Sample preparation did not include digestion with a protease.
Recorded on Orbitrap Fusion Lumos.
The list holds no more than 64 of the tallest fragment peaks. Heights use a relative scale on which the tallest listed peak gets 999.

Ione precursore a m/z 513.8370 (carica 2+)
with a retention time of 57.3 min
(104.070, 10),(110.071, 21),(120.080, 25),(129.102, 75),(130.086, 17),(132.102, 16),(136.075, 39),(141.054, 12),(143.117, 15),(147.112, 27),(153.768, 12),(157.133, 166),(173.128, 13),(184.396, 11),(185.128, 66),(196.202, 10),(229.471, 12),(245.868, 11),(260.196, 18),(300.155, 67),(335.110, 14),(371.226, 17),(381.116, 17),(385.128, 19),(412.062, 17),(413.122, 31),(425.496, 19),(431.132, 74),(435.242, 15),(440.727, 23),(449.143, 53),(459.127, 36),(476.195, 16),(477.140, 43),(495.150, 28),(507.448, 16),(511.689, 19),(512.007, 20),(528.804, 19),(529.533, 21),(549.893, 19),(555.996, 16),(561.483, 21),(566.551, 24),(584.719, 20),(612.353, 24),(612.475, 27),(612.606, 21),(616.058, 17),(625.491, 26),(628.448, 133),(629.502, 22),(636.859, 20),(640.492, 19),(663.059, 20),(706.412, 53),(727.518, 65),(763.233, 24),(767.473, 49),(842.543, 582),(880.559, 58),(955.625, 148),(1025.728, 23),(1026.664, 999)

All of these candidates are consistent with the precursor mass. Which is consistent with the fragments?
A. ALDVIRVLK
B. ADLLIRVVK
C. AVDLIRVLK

Answer: A

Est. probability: 0.99
Fragment assignments: y1-H2O at 129.102, y1-NH3 at 130.086, y1 at 147.112, a2 at 157.133, b2 at 185.128, y2 at 260.196, b3 at 300.155, y5 at 628.448, y6 at 727.518, b7 at 767.473, y7 at 842.543, b8 at 880.559, y8 at 955.625, prec at 1026.664